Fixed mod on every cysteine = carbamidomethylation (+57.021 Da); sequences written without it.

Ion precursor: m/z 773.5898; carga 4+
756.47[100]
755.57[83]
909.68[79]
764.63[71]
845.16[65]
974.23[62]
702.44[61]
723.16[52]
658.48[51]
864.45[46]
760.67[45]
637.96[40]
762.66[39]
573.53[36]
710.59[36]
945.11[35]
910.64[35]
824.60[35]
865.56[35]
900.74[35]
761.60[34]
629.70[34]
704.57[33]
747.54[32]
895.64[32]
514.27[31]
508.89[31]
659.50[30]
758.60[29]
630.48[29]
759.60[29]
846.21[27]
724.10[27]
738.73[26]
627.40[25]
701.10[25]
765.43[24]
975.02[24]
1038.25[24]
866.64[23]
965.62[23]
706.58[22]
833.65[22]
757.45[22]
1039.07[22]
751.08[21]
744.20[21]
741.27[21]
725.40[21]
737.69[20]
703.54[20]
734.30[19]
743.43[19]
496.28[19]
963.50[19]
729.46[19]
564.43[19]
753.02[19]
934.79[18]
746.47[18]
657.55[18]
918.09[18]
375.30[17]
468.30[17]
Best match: YKDHLDEDEEEDEWGTHVSPPSTFTK (99%)
Modifications: none | Formula: C135H191N33O51 | Mass error: -2.1 ppm | Backbone bonds with an ion: 8 of 25 | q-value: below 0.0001 | Order not fixed by the main ion series: Y1-D8, D12-E13, W14-H17, S19-S22, T23-K26
Peak annotations: y4 = 496.28; b8^2 = 508.89; b9^2 = 573.53; b10^2 = 637.96; b11^2 = 702.44; b17^3 = 710.59; y13^2 = 723.16; b13^2 = 824.60; y15^2 = 845.16; y8 = 864.45; y16^2 = 909.68; y9 = 963.50; y17^2 = 974.23

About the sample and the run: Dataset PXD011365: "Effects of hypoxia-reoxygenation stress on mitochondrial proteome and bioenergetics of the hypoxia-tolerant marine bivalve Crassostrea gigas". The sample was sourced from Magallana gigas. Conditions of this sample: material: gill mitochondria; extract: phosphoprotein-enriched mitochondrial proteins. Digestion of the proteins employed trypsin. MS2 resolution: low (0.5 m/z tolerance).